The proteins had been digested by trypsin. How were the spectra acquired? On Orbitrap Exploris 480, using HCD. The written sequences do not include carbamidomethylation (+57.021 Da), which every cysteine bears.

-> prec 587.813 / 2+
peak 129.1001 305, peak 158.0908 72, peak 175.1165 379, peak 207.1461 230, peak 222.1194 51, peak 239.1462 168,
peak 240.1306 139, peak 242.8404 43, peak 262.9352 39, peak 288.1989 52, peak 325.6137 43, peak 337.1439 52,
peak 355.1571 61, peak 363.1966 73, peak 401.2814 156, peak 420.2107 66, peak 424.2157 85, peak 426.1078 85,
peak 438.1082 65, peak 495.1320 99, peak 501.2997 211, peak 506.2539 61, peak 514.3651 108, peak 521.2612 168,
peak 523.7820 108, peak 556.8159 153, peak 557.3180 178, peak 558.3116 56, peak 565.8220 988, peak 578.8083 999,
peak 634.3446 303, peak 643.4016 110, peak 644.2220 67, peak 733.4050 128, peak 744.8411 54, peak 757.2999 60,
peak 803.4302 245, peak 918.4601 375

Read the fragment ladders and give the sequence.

The 2+ precursor ion, m/z 587.813, has neutral mass 1173.611 Da.

With water plus a proton (19.018) as the starting point, the y ladder from the C-terminus reads:
y1 175.1165: +156.0987 = R
y2 288.1989: +113.0824 = L/I
y3 401.2814: +113.0825 = L/I
y4 514.3651: +113.0837 = L/I
y5 643.4016: +129.0365 = E
y6 803.4302: +160.0286 = C(+57.02)
y7 918.4601: +115.0299 = D
MH+ exceeds the last y ion by 256.16, corresponding to a gap that fits K + Q (order open)

Combined: [256.16 Da]DCELLLR. These steps give only the mass of each gap. L stands for leucine or isoleucine, which have the same mass.

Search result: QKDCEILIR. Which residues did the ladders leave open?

QK accounts for the 256.16 gap (calc. 256.154).
The peptide's calculated mass is 1173.618 Da.

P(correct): 0.90
What each peak is: y1-NH3 158.09 | y1 175.12 | b2-H2O 239.15 | b2-NH3 240.13 | y2 288.20 | b3-NH3 355.16 | y3 401.28 | y4 514.37 | y8^2+ 523.78 | prec-H2O^2+ 578.81 | y5 643.40 | b5-NH3 644.22 | b6-NH3 757.30 | y6 803.43 | y7 918.46